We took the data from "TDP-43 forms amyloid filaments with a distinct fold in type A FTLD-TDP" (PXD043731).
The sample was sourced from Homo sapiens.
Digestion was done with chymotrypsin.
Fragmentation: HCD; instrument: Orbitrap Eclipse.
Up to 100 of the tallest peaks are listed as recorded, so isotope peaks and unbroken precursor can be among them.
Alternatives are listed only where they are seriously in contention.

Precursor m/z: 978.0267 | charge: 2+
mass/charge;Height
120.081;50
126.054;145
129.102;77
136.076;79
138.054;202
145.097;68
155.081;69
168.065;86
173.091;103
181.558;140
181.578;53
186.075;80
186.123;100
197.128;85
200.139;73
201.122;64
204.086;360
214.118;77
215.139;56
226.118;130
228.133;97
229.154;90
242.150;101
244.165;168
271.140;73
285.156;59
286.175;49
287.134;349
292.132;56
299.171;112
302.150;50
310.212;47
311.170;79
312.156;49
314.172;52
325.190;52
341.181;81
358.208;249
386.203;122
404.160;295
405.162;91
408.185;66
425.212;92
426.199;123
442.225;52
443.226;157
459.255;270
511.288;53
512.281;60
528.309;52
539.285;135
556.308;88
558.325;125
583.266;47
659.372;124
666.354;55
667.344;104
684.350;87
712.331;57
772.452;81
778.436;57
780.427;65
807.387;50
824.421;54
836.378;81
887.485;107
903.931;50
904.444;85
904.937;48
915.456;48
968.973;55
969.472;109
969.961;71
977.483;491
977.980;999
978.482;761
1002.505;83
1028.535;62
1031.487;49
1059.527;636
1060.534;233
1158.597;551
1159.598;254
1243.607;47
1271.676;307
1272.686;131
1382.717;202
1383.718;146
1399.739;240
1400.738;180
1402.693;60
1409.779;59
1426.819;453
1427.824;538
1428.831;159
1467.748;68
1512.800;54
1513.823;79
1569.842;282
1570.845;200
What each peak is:
* 244.165 = y2
* 358.208 = y3
* 459.255 = y4
* 558.325 = y5
* 659.372 = y6
* 772.452 = y7
* 887.485 = y8
* 1002.505 = y9
* 1059.527 = y10
* 1158.597 = y11
* 1271.676 = y12
* 1399.739 = y13
* 1569.842 = y15
* 173.091 = b2
* 287.134 = b3
* 386.203 = b4
* 443.226 = b5
* 556.308 = b6
* 129.102 = y1-H2O
* 341.181 = y3-NH3
* 442.225 = y4-NH3
* 1382.717 = y13-NH3
* 155.081 = b2-H2O
* 425.212 = b5-H2O
* 426.199 = b5-NH3
* 539.285 = b6-NH3
* 666.354 = b7-H2O
* 667.344 = b7-NH3
* 780.427 = b8-NH3
* 145.097 = a2
* 528.309 = a6
* 186.123 = internal NV-CO
* 197.128 = internal LT-H2O
* 201.122 = internal TV
* 214.118 = internal NV
* 215.139 = internal LT
* 242.150 = internal IQ
* 271.140 = internal NVG
* 285.156 = internal ANV
* 299.171 = internal GIQ
* 1060.534 = y10 M+1
* 1159.598 = y11 M+1
* 1272.686 = y12 M+1
* 1383.718 = y13-NH3 M+1
* 1400.738 = y13 M+1
* 1570.845 = y15 M+1
Likeliest peptide: TANVGIQIVGDDLTVTNPK - 99%
Bond coverage: 16 of 18; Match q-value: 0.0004; Protein's organism: Homo sapiens; Observed mass: 1954.039 Da; Cleavage: one end was not made by the enzyme; Order not fixed by the main ion series: T1-A2, P18-K19